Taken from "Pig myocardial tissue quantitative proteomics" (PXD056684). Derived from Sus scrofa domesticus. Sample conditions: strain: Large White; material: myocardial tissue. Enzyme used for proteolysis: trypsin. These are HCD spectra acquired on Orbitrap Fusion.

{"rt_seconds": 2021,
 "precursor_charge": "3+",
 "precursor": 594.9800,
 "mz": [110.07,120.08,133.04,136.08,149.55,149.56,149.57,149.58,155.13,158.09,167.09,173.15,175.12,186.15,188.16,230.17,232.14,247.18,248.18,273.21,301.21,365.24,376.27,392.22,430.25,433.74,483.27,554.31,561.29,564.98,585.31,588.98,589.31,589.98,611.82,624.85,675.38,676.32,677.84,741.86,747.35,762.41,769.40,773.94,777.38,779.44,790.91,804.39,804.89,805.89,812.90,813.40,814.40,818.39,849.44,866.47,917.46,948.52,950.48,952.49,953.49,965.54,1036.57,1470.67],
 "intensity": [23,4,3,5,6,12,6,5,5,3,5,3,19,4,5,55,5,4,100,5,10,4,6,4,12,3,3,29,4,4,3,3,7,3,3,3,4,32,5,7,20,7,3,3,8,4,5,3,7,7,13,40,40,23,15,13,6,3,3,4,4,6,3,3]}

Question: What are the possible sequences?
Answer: [TMT6plex]-AEMDAAVSSC[Carbamidomethyl]K[TMT6plex]R - almost certain, 99%

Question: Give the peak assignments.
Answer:
133.04 imm(C(cam))
158.09 y1-NH3
175.12 y1
230.17 whole tag
273.21 a1
301.21 b1
430.25 b2
433.74 y5++
483.27 y6++
554.31 y8++
561.29 b3
588.98 precursor-H2O+++
589.31 precursor-NH3+++
611.82 y9++
675.38 y3-NH3
676.32 b4
741.86 y11++
747.35 b5
762.41 y4-NH3
779.44 y4
818.39 b6
849.44 y5-NH3
866.47 y5
917.46 b7
965.54 y6
1036.57 y7

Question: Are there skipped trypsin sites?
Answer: Missed after K11; count 1.